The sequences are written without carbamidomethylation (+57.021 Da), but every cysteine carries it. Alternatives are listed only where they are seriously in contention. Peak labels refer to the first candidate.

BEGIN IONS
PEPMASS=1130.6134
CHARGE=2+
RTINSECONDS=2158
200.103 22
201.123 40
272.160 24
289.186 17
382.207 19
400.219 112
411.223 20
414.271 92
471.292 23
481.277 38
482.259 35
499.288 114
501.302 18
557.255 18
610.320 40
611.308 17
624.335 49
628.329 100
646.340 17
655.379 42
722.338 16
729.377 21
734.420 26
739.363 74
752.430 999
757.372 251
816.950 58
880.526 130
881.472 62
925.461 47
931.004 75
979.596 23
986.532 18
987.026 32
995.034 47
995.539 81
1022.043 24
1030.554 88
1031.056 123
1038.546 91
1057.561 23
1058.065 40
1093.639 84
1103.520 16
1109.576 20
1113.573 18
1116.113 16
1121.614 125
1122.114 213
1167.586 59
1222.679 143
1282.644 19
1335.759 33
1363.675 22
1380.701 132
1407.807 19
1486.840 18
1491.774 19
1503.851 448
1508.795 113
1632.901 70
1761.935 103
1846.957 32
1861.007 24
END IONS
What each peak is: {"414.27": "y4", "501.30": "y5", "655.38": "y7", "752.43": "y8", "880.53": "y9", "979.60": "y10", "1093.64": "y11", "1222.68": "y12", "1335.76": "y13", "1503.85": "y15", "1632.90": "y16", "816.95": "y16++", "1761.94": "y17", "881.47": "y17++", "1861.01": "y18", "931.00": "y18++", "995.03": "y19++", "1030.55": "y20++", "201.12": "b2", "272.16": "b3", "400.22": "b4", "499.29": "b5", "628.33": "b6", "757.37": "b7", "925.46": "b9", "1038.55": "b10", "1167.59": "b11", "1380.70": "b13", "1508.80": "b14", "1846.96": "b18", "1022.04": "b20++", "1057.56": "b21++", "734.42": "y8-H2O", "382.21": "b4-H2O", "481.28": "b5-H2O", "482.26": "b5-NH3", "610.32": "b6-H2O", "611.31": "b6-NH3", "739.36": "b7-H2O", "1363.68": "b13-NH3", "1491.77": "b14-NH3", "471.29": "a5", "729.38": "a7", "1121.61": "prec-H2O++", "200.10": "int(AQ)", "411.22": "int(EPAI)", "624.34": "int(PAIENV)", "995.54": "y19++ isotope", "1031.06": "y20++ isotope", "1058.07": "b21++ isotope", "1122.11": "prec-H2O++ isotope"}
Ranked matches: {"SLAQVEEPAIENVKPPGSPVAK": 0.99}
Modifications: none; Calculated monoisotopic mass: 2259.2111 Da; Intensity explained: 95%; Cleavages seen: 17 of 21

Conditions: Sample details: run type: standard. Fragmentation: HCD. The sample consists of synthetic peptides.